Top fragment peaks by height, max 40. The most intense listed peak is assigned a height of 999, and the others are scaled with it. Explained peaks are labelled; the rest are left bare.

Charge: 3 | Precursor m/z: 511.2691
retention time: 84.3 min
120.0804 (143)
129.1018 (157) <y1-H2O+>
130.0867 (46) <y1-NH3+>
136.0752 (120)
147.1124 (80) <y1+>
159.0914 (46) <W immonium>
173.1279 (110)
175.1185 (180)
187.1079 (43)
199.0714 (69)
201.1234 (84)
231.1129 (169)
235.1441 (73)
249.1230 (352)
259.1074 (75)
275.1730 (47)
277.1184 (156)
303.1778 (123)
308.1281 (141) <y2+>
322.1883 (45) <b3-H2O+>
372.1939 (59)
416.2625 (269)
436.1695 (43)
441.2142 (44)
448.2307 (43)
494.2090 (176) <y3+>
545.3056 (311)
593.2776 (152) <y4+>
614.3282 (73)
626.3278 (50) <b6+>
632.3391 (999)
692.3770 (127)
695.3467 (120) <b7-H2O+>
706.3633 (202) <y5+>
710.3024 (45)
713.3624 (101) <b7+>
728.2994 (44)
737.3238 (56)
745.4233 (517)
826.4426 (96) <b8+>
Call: KPNASQSLLVWC(+58.01)K (near certain, 99%)
Elemental formula: C68H110N18O20S
Theoretical neutral mass: 1530.7864 Da
Bond coverage: 7 of 12
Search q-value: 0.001
Protein: EH domain-binding protein 1 (EHBP1, Q8NDI1)
Protein positions: 442-454
Organism: Homo sapiens
Neutral mass: 1530.785 Da
Stretches of unproven order: K1-Q6

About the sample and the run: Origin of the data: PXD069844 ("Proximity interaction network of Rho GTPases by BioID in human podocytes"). The biological material was derived from Homo sapiens. BioID proximity labelling in immortalized human podocytes with BirA-tagged RhoA, Rac1 and Cdc42 baits. Baits cover wild-type, nucleotide-free and constitutively active forms to map interactors of each nucleotide state. The sample: material: immortalized podocytes, streptavidin pulldown; treatment: BioID bait Rac1; genotype: nucleotide-free mutant. The protease used was trypsin. Measurements were performed with Orbitrap Fusion as the instrument.